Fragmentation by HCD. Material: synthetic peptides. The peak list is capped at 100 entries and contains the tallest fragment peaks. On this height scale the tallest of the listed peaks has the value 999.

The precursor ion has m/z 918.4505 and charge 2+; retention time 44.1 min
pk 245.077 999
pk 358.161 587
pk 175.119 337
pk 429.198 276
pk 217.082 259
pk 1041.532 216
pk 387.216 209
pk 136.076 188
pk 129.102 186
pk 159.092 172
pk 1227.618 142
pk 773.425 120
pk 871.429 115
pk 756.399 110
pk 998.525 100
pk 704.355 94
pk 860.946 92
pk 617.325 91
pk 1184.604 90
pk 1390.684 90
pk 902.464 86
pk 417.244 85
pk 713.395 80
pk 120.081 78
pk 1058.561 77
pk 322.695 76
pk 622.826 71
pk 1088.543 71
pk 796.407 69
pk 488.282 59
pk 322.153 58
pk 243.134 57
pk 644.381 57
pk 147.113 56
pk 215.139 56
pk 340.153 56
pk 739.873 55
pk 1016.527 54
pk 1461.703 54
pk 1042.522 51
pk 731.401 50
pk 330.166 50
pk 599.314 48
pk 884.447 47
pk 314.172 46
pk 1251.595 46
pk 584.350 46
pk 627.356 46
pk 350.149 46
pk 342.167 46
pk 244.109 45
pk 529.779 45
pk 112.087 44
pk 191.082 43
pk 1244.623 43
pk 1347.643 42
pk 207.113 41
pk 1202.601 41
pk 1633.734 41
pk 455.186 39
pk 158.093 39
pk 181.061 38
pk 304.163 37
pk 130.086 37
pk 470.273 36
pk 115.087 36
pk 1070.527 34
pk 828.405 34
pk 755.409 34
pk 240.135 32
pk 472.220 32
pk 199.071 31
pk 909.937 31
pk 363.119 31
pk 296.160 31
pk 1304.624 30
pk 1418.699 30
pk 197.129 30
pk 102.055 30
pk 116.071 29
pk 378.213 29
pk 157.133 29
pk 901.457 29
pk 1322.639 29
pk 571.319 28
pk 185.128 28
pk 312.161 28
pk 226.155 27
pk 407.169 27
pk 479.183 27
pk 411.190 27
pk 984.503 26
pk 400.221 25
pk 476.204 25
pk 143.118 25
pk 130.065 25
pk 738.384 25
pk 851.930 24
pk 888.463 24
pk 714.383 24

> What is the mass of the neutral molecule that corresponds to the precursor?
Neutral mass: 1834.886 Da; formula: (m/z − 1.00728) × 2.

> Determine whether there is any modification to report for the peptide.
No, none.

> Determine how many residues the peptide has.
15 amino acid residues.

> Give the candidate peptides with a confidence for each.
1) DELAYWGIDEARLER: 99%

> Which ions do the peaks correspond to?
175.119 (y1), 304.163 (y2), 417.244 (y3), 644.381 (y5), 773.425 (y6), 888.463 (y7), 1058.561 (y9), 529.779 (y9(2+)), 1244.623 (y10), 622.826 (y10(2+)), 704.355 (y11(2+)), 739.873 (y12(2+)), 796.407 (y13(2+)), 860.946 (y14(2+)), 245.077 (b2), 358.161 (b3), 429.198 (b4), 158.093 (y1-NH3), 400.221 (y3-NH3), 627.356 (y5-NH3), 755.409 (y6-H2O), 756.399 (y6-NH3), 871.429 (y7-NH3), 984.503 (y8-NH3), 1041.532 (y9-NH3), 1227.618 (y10-NH3), 1390.684 (y11-NH3), 1461.703 (y12-NH3), 851.930 (y14-H2O(2+)), 340.153 (b3-H2O), 411.190 (b4-H2O), 217.082 (a2), 330.166 (a3), 909.937 (precursor-NH3(2+)), 157.133 (int(LA-CO)), 185.128 (int(LA)), 215.139 (int(EL-CO)), 243.134 (int(EL)), 244.109 (int(WG)), 296.160 (int(ELA-H2O)), 314.172 (int(ELA)), 322.153 (int(YW-CO)), 350.149 (int(YW)), 407.169 (int(YWG)), 470.273 (int(EARL)), 472.220 (int(WGID)), 102.055 (imm(E)), 112.087 (imm(R-NH3)), 136.076 (imm(Y)), 159.092 (imm(W))